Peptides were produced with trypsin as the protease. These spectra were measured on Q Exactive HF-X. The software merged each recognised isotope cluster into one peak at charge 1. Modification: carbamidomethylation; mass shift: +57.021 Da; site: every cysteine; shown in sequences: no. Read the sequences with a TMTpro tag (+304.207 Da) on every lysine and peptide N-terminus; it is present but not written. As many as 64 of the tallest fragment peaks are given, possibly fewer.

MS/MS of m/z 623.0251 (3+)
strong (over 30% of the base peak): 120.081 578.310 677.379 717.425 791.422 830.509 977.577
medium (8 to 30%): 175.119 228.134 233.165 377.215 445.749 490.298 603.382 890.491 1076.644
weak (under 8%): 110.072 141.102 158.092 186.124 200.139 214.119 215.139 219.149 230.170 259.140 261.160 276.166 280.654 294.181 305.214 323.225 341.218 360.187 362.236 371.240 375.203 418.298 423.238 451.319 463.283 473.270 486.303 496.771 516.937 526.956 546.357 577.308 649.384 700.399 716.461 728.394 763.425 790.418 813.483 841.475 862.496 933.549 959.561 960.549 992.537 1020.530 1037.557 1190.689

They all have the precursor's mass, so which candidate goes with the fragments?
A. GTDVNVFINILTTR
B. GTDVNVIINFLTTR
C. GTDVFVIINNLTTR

Answer: A, GTDVNVFINILTTR.

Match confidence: secure
Peak labels: y1 at 175.119, y2 at 276.166, y3 at 377.215, y4 at 490.298, y5 at 603.382, y6 at 717.425, y7 at 830.509, y8 at 977.577, y9 at 1076.644, y10 at 1190.689, b1 at 362.236, b2 at 463.283, b3 at 578.310, b4 at 677.379, b5 at 791.422, b6 at 890.491, b7 at 1037.557, y1-NH3 at 158.092, y2-NH3 at 259.140, y3-NH3 at 360.187, y4-NH3 at 473.270, y6-NH3 at 700.399, y7-NH3 at 813.483, y8-H2O at 959.561, y8-NH3 at 960.549, b7-NH3 at 1020.530, a4 at 649.384, a5 at 763.425, a6 at 862.496, internal VN-CO at 186.124, internal IN-CO at 200.139, internal VN at 214.119, internal LT at 215.139, internal IN at 228.134, internal FI-CO at 233.165, internal FI at 261.160, internal INI at 341.218, internal FIN at 375.203, imm F at 120.081, cleaved tag at 305.214